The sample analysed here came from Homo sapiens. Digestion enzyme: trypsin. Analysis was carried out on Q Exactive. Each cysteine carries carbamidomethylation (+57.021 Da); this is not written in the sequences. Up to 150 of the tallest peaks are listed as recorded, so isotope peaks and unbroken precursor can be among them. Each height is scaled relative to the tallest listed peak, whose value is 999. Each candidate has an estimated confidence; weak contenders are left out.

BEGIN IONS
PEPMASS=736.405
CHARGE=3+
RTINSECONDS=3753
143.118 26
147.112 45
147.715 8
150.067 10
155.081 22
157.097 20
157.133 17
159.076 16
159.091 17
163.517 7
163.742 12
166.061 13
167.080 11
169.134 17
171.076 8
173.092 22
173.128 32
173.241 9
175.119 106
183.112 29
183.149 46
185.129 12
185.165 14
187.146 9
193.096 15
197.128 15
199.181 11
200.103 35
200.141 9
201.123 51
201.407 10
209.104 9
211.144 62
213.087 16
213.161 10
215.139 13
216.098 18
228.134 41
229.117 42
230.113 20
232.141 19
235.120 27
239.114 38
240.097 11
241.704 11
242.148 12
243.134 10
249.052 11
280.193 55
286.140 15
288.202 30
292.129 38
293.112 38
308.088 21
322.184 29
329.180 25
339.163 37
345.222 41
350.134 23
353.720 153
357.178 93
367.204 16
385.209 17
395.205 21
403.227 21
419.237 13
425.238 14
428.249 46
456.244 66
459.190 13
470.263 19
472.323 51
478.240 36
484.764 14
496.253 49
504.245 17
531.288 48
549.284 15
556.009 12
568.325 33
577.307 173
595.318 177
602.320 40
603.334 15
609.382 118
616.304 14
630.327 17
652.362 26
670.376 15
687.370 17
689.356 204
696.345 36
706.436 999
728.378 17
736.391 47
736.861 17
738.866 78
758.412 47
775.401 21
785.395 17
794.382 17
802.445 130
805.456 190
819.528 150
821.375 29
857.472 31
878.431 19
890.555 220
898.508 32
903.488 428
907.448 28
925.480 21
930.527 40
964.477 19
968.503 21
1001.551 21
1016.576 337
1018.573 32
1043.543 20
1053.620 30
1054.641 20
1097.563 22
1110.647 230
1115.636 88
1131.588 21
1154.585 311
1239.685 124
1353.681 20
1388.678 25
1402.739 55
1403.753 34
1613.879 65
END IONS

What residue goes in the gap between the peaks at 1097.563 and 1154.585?
Gap of 57.022 observed, consistent with residue mass 57.021 for glycine (G).

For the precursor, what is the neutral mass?
First m/z − 1.00728, then × 3: 2206.193 Da.

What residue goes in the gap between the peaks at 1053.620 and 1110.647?
A residue mass of 57.021, that of glycine (G), matches the observed gap of 57.027.

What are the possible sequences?
GVTHTVPIYEGYALPHAILR
Reliability: 0.99
Not ruled out: n/a

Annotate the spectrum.
157.10: b2
157.13: internal-AL-CO
169.13: internal-VP-CO
173.13: internal-VT-CO
175.12: y1
183.11: internal-VT-H2O
183.15: internal-PI-CO
185.13: internal-AL
197.13: internal-VP
201.12: internal-VT
209.10: internal-HA
211.14: internal-PI
235.12: internal-PH
239.11: internal-TH
288.20: y2
292.13: internal-GYA
293.11: internal-YE
322.18: internal-HAI
350.13: internal-YEG
353.72: y6(2+)
395.21: b4
403.23: b8(2+)
419.24: internal-ALPH
472.32: y4
478.24: b5-H2O
484.76: b9(2+)
496.25: b5
549.28: b10(2+)
577.31: b6-H2O
595.32: b6
609.38: y5
706.44: y6
758.41: y13(2+)
805.46: b8
819.53: y7
890.56: y8
1053.62: y9
1097.56: b10
1110.65: y10
1154.59: b11
1239.69: y11
1388.68: b13
1402.74: y12
1403.75: y12 isotope

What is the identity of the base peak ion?
The ion y6 gives the peak at m/z 706.436; it corresponds to the last 6 residues (PHAILR), charge 1+.

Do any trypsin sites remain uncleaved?
No.